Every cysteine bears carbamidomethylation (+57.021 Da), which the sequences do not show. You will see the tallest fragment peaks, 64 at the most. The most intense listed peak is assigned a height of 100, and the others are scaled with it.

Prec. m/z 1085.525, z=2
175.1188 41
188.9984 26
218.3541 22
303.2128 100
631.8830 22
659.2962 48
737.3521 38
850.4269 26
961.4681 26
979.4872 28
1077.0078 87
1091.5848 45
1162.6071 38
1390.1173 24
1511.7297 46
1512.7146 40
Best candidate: KTAENDGYEAIQLGFDDKR
Est. probability: 90%
PTMs: none
Formula: C93H144N26O34
Theoretical neutral mass: 2169.0338 Da
Matched intensity: 75%
Protein match: Large ribosomal subunit protein uL3 (rplC, A0ABN3ZFE3)
Protein's organism: Bacillus atrophaeus
Precursor neutral mass: 2169.035 Da
What each peak is: 175.1188 = y1, 303.2128 = y2, 659.2962 = b6, 737.3521 = y6, 850.4269 = y7, 961.4681 = y8-NH3, 1077.0078 = p-NH3²⁺, 1091.5848 = y9, 1162.6071 = y10, 1511.7297 = y13

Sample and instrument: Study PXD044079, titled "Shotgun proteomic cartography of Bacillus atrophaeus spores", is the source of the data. Sample species: Bacillus atrophaeus ATCC 9372. Sample conditions: strain: ATCC 9372; material: spores; extract: SDS-PAGE single band, trypsin digest. The peptides come from proteins digested with trypsin. Data were collected on Q Exactive HF.